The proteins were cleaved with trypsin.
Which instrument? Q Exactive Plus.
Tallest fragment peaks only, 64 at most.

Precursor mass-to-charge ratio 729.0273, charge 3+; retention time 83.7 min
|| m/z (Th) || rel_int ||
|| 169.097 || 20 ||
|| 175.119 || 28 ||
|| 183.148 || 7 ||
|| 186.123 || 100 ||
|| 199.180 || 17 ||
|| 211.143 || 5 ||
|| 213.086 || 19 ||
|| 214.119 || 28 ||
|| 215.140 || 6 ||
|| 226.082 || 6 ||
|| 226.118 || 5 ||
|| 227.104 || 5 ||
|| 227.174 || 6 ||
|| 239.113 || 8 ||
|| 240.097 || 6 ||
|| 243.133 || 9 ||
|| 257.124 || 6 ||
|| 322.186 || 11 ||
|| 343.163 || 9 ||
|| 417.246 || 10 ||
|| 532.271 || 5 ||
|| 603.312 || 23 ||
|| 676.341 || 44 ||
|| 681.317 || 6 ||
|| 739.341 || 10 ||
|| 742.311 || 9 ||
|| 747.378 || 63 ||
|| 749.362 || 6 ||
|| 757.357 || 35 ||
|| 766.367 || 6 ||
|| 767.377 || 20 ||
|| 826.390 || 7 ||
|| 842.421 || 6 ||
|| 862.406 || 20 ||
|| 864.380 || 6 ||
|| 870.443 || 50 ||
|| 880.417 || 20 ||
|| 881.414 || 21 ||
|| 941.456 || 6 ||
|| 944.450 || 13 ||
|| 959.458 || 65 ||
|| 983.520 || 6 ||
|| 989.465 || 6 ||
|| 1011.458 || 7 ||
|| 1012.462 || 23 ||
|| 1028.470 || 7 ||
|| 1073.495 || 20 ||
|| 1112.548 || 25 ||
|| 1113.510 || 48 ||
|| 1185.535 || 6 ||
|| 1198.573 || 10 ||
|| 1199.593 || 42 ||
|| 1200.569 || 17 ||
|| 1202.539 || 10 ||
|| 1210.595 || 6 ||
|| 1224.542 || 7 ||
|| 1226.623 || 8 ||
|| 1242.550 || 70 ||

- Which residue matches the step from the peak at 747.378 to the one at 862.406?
  Peak-to-peak difference 115.028; matches aspartate (D), residue mass 115.027.

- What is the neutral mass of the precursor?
  2184.060 Da, where the mass equals 3 times (m/z − 1.00728).

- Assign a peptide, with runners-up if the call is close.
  {"QRQENTIIENPDAPQEFR": "fairly confident"}

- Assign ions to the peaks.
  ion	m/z
y8	959.458
y6	747.378
b7	870.443
y5	676.341
b6	757.357
y1	175.119
y7	862.406
y9	1073.495
y2	322.186
b6-H2O	739.341
y10	1202.539
b10	1226.623
y8-H2O	941.456
b8	983.520
y3 2+	226.118

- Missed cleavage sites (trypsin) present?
  1 missed, following R2.

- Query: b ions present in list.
  b6, b7, b8 and b10.